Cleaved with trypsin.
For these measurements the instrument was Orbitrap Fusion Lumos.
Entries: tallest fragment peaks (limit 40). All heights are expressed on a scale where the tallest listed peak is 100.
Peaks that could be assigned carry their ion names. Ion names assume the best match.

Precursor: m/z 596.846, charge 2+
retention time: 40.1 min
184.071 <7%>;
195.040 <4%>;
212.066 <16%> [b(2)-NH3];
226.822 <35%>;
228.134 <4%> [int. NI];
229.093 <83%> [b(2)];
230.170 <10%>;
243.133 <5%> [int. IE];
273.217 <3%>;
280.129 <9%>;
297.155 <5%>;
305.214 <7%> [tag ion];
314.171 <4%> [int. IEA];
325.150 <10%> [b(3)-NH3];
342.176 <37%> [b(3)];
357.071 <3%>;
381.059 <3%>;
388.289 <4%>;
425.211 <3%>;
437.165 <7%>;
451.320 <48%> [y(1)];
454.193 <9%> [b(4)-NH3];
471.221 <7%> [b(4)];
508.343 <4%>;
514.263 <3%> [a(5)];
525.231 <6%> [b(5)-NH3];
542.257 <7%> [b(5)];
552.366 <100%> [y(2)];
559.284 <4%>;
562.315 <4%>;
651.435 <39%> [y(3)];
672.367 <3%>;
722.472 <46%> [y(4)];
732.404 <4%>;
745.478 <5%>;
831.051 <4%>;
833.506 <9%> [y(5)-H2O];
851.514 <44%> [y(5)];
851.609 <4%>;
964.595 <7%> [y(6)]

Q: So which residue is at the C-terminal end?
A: Lysine, K.

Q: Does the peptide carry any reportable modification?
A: Yes (a TMTpro tag on K8).

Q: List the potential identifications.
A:
  NNIEAVTK[+304.2071] (high)

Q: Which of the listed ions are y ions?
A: y1, y2, y3, y4, y5 and y6.

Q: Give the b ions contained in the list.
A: b2, b3, b4 and b5.